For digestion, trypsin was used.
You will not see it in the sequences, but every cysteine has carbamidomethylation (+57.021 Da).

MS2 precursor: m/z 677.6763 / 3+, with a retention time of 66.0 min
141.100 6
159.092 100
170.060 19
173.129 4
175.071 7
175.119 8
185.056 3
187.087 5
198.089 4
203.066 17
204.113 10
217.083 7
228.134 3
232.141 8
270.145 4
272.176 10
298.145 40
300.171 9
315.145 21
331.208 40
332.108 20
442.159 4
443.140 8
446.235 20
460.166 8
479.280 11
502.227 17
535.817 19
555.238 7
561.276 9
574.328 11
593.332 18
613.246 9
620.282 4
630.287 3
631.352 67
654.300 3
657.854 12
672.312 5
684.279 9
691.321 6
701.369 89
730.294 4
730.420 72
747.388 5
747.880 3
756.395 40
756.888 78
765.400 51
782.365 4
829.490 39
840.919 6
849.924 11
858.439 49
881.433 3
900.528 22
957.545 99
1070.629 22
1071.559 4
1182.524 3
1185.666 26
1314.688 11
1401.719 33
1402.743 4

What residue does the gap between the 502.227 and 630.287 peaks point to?
The spacing of 128.060 matches glutamine (Q), whose residue mass is 128.059.

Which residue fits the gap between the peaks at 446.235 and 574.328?
The match is lysine (K): gap 128.093, residue mass 128.095.

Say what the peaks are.
mz,ion
159.092,imm W
175.071,a2
175.119,y1
185.056,b2-H2O
203.066,b2
217.083,int SE
228.134,int GAV
232.141,y2
272.176,int LW-CO
300.171,int LW
315.145,int WQ
331.208,y3
332.108,int SED
446.235,y4
460.166,int QSED
479.280,y10 2+
502.227,b4
535.817,y11 2+
574.328,y5
593.332,y12 2+
630.287,b5
631.352,y6
657.854,y13 2+
701.369,y14 2+
730.420,y7
756.395,y15-H2O 2+
756.888,y15-NH3 2+
765.400,y15 2+
829.490,y8
849.924,y16-NH3 2+
858.439,y16 2+
900.528,y9
957.545,y10
1070.629,y11
1185.666,y12
1314.688,y13
1401.719,y14

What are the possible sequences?
DSLWQSEDLGAVVGKDVGR
ID confidence: 0.99

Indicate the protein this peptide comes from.
Fatty acid synthase subunit beta (SMACR_00840, A0A8S8ZKQ6), residues 1046 to 1064.

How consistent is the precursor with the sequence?
Calc. m/z 677.6762, error +0.1 ppm.

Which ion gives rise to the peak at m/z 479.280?
The annotation at m/z 479.280 is y10 2+, which stands for the last 10 residues (GAVVGKDVGR), charge 2+.

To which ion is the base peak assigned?
m/z 159.092 corresponds to imm W, i.e. the immonium ion of tryptophan.